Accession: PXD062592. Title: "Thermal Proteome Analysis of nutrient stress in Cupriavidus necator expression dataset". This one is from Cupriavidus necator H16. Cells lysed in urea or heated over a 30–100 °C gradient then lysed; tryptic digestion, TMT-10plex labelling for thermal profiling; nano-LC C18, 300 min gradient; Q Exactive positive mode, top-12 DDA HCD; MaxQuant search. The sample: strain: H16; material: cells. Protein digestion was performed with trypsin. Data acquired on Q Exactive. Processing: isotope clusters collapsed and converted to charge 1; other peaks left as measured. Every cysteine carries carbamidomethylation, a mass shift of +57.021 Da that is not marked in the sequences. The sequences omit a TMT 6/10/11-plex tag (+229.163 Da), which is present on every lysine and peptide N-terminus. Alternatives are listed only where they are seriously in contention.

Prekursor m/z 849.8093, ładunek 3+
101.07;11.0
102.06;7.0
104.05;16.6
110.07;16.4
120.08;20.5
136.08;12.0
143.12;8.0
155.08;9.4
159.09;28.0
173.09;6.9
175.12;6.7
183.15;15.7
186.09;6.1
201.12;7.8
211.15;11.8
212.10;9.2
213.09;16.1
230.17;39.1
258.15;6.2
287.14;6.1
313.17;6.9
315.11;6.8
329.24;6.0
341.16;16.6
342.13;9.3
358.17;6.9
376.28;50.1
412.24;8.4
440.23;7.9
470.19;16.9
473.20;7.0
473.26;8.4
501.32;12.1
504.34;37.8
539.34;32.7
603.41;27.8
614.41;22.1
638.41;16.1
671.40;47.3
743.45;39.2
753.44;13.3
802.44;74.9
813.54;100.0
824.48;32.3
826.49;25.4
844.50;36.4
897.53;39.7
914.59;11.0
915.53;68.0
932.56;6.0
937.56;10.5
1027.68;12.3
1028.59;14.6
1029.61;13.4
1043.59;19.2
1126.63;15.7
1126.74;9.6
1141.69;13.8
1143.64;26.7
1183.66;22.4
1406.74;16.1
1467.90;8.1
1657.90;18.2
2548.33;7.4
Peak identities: 101.07 (imm Q) | 102.06 (imm E) | 104.05 (imm M) | 136.08 (imm Y) | 230.17 (whole tag) | 342.13 (internal-PDE) | 376.28 (y1) | 470.19 (internal-PDEQ) | 473.26 (b3) | 539.34 (y2) | 638.41 (y3) | 671.40 (b5) | 753.44 (y4) | 802.44 (b6) | 824.48 (y5) | 915.53 (b7) | 937.56 (y6) | 1141.69 (b9) | 1406.74 (y10)
Best candidate: GADVVMILLPDEQIADVYK
Probability correct: 0.99
Mods: only the fixed ones
Calculated mass: 2546.4072 Da
Intensity explained: 39%
Taxon: Cupriavidus necator
Neutral mass: 2546.406 Da